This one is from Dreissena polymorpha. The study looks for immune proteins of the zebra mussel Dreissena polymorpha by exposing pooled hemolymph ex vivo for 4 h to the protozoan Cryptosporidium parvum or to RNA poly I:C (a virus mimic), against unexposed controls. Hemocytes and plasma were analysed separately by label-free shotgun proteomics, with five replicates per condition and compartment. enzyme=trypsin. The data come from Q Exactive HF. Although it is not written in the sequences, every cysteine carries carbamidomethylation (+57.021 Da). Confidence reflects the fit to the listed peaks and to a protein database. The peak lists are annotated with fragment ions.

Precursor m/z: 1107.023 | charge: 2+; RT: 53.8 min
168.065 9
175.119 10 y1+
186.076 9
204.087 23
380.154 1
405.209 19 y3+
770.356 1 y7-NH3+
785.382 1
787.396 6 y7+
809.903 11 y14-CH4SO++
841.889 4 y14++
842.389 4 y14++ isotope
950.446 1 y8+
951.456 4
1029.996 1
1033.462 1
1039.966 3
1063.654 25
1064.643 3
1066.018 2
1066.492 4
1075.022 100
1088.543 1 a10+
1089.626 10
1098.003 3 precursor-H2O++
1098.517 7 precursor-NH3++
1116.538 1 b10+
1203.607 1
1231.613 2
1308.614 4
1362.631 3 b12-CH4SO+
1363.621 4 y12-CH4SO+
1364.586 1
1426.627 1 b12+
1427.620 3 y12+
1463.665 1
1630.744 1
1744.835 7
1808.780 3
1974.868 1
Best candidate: SIQSDRVCGLM(+15.99)YPGLDTER
ID confidence: high, 90%
Competing matches: nothing close
Modified residues: oxidation on M11
Theoretical neutral mass: 2212.0253 Da
Intensity explained: 27%
Organism: Dreissena polymorpha